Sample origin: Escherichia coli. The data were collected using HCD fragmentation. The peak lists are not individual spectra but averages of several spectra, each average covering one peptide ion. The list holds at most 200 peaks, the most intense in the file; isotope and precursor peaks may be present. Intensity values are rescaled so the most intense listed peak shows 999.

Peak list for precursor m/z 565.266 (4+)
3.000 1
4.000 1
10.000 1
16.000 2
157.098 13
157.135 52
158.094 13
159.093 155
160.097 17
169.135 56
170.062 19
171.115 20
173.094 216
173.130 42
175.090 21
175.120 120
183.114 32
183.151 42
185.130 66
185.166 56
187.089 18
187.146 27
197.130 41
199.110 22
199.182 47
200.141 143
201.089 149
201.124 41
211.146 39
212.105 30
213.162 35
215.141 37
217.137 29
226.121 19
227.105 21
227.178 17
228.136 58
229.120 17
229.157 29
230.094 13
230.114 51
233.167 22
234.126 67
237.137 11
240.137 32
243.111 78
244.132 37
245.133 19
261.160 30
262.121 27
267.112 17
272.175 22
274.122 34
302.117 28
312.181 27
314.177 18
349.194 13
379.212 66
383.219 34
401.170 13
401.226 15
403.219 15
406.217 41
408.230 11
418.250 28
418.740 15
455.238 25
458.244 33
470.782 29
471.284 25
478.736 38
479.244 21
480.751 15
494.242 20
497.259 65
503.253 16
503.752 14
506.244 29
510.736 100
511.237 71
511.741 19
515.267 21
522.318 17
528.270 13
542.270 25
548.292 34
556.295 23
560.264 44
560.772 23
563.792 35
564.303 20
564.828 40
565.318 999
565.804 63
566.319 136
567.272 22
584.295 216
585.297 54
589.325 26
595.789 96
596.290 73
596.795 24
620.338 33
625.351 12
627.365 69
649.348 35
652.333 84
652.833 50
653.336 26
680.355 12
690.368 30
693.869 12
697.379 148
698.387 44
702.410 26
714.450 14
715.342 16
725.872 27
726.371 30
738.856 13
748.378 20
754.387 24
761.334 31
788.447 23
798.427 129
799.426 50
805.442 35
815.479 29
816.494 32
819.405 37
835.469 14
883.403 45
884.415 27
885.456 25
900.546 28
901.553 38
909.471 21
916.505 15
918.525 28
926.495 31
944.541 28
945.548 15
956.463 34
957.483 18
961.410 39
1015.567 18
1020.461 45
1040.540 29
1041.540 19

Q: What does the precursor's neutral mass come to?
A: The neutral mass is 2257.035 Da, from (m/z − 1.00728) × 4.

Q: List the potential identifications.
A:
- AEAEKWMDWANQTLSNAHR - very strong, 99%

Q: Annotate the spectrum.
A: 175.120 y1+ +R; 312.181 y2+ +H; 383.219 y3+ +A; 497.259 y4+ +N; 584.295 y5+ +S; 697.379 y6+ +L; 349.194 y6++; 798.427 y7+ +T; 926.495 y8+ +Q; 1040.540 y9+ +N; 556.295 y10++ +A; 201.089 b2+ +AE; 401.170 b4+ +AE; 715.342 b6+ +KW; 961.410 b8+ +MD; 158.094 y1-NH3+; 479.244 y4-H2O+; 567.272 y5-NH3+; 680.355 y6-NH3+; 909.471 y8-NH3+; 455.238 y8-NH3++; 173.094 a2+; 244.132 a3+; 515.267 AEKW internal; 159.093 imm W; 160.097 imm W isotope; 585.297 y5+ isotope; 698.387 y6+ isotope; 799.426 y7+ isotope; 1041.540 y9+ isotope

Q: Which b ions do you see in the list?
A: b2, b4, b6 and b8.

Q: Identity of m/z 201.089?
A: The ion observed at m/z 201.089 is b2+. It represents the first 2 residues (AE), charge 1+.